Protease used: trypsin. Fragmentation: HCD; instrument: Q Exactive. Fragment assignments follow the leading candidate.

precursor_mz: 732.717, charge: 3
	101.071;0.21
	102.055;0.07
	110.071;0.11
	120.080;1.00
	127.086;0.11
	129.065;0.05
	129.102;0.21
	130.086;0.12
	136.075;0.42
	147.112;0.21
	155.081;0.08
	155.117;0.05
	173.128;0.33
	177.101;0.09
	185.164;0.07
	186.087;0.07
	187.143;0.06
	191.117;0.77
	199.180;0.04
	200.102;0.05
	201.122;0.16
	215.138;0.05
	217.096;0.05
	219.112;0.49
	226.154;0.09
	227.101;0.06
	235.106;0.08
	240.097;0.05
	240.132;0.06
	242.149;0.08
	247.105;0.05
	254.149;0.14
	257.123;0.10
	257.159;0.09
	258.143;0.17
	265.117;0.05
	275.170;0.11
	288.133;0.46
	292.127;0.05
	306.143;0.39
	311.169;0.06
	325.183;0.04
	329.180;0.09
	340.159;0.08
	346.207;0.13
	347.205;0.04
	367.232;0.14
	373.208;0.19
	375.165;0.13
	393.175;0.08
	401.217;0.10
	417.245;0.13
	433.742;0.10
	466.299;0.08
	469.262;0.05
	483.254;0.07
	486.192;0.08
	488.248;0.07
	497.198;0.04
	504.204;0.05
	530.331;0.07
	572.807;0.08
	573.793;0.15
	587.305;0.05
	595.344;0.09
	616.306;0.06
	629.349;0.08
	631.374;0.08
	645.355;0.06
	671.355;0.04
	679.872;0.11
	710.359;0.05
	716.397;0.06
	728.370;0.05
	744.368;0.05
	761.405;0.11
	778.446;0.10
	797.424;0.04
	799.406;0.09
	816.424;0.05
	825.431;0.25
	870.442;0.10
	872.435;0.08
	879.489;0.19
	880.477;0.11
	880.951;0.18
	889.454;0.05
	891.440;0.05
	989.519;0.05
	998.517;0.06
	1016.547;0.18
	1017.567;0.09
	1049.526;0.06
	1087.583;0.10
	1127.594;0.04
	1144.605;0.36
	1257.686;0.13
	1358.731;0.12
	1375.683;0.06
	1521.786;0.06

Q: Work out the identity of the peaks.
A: y1 +K (147.112); y2 +Q (275.170); y3 +A (346.207); y4 +A (417.245); y5 +L (530.331); y6 +T (631.374); y7 +F (778.446); y8 +T (879.489); y9 +H (1016.547); y10 +A (1087.583); y11 +G (1144.605); y11^2 (572.807); y12 +I (1257.686); y12^2 (629.349); y13 +T (1358.731); y13^2 (679.872); y14 +Y (1521.786); y14^2 (761.405); y16^2 +GA (825.431); y17^2 +Q (889.454); y19^2 +SL (989.519); b2 +AF (219.112); b3 +S (306.143); y1-H2O (129.102); y1-NH3 (130.086); y2-H2O (257.159); y2-NH3 (258.143); y3-NH3 (329.180); y13-NH3^2 (671.355); y16-H2O^2 (816.424); y17-NH3^2 (880.951); b3-H2O (288.133); b4-H2O (401.217); a2 (191.117); int(GA) (129.065); int(SL-CO) (173.128); int(QG) (186.087); int(TI-CO) (187.143); int(AQ) (200.102); int(SL) (201.122); int(TI) (215.138); int(FS-H2O) (217.096); int(FS) (235.106); int(LQ) (242.149); int(YT-H2O) (247.105); int(QGA) (257.123); int(YT) (265.117); int(GAY) (292.127); int(GAYT) (393.175); imm Q (101.071); imm H (110.071); imm F (120.080); imm Y (136.075)

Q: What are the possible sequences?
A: AFSLQGAYTIGAHTFTLAAQK, confident

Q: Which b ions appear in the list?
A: b2 and b3.